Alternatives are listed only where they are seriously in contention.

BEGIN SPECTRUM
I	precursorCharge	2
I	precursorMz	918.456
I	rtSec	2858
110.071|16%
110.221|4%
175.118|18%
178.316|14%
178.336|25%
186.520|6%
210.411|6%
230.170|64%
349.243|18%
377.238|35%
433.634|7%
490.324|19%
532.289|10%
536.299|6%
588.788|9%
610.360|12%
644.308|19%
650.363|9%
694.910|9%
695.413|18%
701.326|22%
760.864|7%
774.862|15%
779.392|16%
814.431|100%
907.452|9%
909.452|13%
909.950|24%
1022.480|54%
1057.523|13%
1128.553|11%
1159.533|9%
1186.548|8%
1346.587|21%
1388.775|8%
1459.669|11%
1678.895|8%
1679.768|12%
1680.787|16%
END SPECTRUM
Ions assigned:
175.12 y1 +R
814.43 y6
1057.52 y8 +QD
1186.55 y9 +E
1346.59 y10 +C[Carbamidomethyl]
1459.67 y11 +I
377.24 b1 +[TMT6plex]-F
490.32 b2 +I
650.36 b3 +C[Carbamidomethyl]
779.39 b4 +E
907.45 b5 +Q
1022.48 b6 +D
1159.53 b7 +H
644.31 b8++ +Q
701.33 b9++ +N
774.86 b10++ +F
532.29 y4-NH3
349.24 a1
909.45 prec-H2O++
909.95 prec-NH3++
110.07 immonium H
230.17 cleaved tag
ID: [TMT6plex]-FIC[Carbamidomethyl]EQDHQNFLR, probability 0.99
Modifications: a TMT 6/10/11-plex tag on the N-terminus and carbamidomethylation on C3 | Chemical formula: C78[13C]4H123N22[15N]O23S | Cleavages seen: 11 of 11 | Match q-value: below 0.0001 | Order not shown by the fragments: none

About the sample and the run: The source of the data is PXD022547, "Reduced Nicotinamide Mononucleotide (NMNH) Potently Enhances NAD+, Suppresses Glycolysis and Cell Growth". Sample source (organism): Homo sapiens. Conditions of this sample: material: cultured cells. Enzyme used for proteolysis: trypsin. Fragmentation: HCD; instrument: Orbitrap Fusion Lumos.